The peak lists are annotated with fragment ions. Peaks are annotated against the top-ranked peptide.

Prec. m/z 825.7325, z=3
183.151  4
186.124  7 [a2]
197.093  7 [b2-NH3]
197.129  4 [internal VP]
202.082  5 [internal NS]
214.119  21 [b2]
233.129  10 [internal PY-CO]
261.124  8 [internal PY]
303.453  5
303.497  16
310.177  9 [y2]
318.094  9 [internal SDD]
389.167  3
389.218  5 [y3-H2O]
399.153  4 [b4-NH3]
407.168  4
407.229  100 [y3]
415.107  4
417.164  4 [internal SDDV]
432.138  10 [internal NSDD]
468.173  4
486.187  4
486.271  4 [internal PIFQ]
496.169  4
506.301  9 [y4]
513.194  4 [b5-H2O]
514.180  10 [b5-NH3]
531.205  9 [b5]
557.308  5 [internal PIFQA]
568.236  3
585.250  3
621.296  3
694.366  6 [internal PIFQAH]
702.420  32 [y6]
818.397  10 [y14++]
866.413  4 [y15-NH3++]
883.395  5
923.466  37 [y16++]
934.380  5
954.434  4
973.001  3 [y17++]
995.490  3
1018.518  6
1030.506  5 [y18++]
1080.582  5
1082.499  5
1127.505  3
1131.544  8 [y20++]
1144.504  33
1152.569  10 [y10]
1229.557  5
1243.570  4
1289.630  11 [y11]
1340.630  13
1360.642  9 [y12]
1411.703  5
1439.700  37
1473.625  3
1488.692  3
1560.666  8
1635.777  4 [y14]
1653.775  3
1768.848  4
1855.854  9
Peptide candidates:
* VNSDDVPIFQAHGDYDPVVPYK | 99%
Modifications: none
Chemical formula: C113H163N27O36
Mass error: +0.1 ppm
Bond coverage: 12 of 21
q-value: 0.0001
Order taken from the database: V1-N2, S3-D4, P7-I8, F9-Q10, G13-D16, P17-V18, Y21-K22

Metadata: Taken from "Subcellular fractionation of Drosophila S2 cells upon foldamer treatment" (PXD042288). organism=Drosophila melanogaster. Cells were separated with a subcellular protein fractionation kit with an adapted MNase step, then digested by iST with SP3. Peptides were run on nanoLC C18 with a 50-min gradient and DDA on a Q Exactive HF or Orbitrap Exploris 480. Proteolysis was carried out with trypsin. Spectra were recorded on Q Exactive HF using HCD fragmentation.